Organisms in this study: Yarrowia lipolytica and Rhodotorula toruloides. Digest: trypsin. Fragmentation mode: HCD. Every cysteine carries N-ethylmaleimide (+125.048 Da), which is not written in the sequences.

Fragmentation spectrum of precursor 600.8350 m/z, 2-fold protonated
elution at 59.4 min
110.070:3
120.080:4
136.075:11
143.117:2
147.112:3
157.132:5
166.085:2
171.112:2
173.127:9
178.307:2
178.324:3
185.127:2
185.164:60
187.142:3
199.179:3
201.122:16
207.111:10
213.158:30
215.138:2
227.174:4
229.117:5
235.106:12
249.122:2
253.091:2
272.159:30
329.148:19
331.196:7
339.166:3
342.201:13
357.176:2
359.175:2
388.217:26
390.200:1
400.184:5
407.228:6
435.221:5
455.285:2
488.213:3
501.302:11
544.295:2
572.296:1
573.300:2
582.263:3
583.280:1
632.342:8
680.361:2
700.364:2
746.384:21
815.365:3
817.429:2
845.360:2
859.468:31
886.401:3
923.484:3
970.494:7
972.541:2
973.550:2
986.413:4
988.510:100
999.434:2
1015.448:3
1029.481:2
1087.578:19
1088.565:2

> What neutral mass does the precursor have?
Take the m/z, subtract 1.00728, multiply what remains by 2, and you get 1199.655 Da.

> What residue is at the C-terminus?
The residue is lysine (K).

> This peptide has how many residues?
Peptide length = 11 residues.

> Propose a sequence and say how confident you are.
IVELNMIGPSK [near certain]

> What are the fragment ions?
{"y1": 147.112, "y3": 331.196, "y4": 388.217, "y5": 501.302, "y6": 632.342, "y7": 746.384, "y8": 859.468, "y9": 988.510, "y10": 1087.578, "y10^2": 544.295, "b2": 213.158, "b3": 342.201, "b4": 455.285, "b6": 700.364, "y9-H2O": 970.494, "a2": 185.164, "int(IG-CO)": 143.117, "int(IG)": 171.112, "int(VE-CO)": 201.122, "int(VE)": 229.117, "int(ELN-H2O)": 339.166, "int(ELN)": 357.176, "int(LNM)": 359.175, "int(ELNM)": 488.213}

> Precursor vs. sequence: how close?
m/z calculated: 600.8365. Resulting error: -2.5 ppm.

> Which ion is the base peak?
m/z 988.510: y9, the last 9 residues (ELNMIGPSK), charge 1+.

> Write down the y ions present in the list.
y1, y3, y4, y5, y6, y7, y8, y9 and y10.